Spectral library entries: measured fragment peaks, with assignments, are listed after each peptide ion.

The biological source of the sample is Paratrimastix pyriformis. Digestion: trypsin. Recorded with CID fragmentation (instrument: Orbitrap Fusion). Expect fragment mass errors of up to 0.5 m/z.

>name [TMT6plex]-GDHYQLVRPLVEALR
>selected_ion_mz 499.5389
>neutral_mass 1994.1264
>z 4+
Peak m/z	Intensity	label
175.13	27	y1
256.14	106
256.88	25
261.16	25
270.20	117	b3²⁺ or y2-H2O
270.97	30
292.18	71
337.66	52
342.95	34
351.85	130	b4²⁺ or y9³⁺
359.31	42	y3
360.36	65
400.52	50
402.14	223	b2
406.88	40
415.90	265	b5²⁺
426.00	50
432.65	53
457.02	33
461.04	25
463.17	28
466.44	134
470.30	36
472.23	59
473.45	45
477.33	37	y8²⁺
480.65	50
481.36	32
482.03	32
484.90	30
486.47	219	y12³⁺
488.43	105	y4
489.47	36	y4 13C
490.98	391
493.98	28
495.05	55
511.10	45
521.29	95	b3-H2O
522.16	25	b3-H2O 13C
527.00	301	y9²⁺
532.25	110	y13³⁺
538.54	28
539.28	438	b3
540.31	108	b3 13C
546.21	30
546.97	32
569.57	25
583.63	848	y10²⁺
587.38	26	y5
591.81	40
599.61	38
613.72	55
623.06	29
630.24	94
638.83	89
639.66	70
647.70	1000	y11²⁺
698.63	69
702.27	53	b4
711.95	29
728.99	212	y12²⁺
729.92	50
797.46	29
854.77	28
Confidence in the match: 99%

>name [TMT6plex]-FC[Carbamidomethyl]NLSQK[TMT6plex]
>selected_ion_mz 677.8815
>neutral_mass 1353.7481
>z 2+
Peak m/z	Intensity	label
230.25	296
349.27	99	a1
359.22	21	y1-NH3
376.34	267	y1
377.26	228	b1
446.30	19
486.08	17
487.34	38	y2-NH3
504.37	181	y2
509.28	59	a2
537.22	150	b2
554.31	30
573.30	18
590.57	35
591.46	465	y3
599.12	33
600.48	93
605.12	19
623.31	77	a3
632.39	109
641.72	16
645.70	27
646.90	21
651.37	291	b3
653.68	29
655.34	178
656.75	17
660.38	44
662.90	51
664.96	17
669.24	803	p-H2O²⁺
670.24	34
671.09	30
704.42	172	y4
736.48	149
763.70	20
764.39	266	b4
765.50	24	b4 13C
801.53	43	y5-NH3
818.44	191	y5
821.46	18
823.25	28
833.27	16
851.42	182	b5
868.40	30
951.53	30	a6
960.48	18
961.63	89	b6-H2O or y6-NH3
978.54	432	y6
979.79	308
997.61	166
1125.73	303
1126.95	20
1179.61	29
1180.68	16
1181.62	35
1182.74	111
1183.78	28
1196.76	197
1197.76	220
1198.76	207
1199.72	1000
1200.80	528
1203.24	17
Confidence in the match: 99%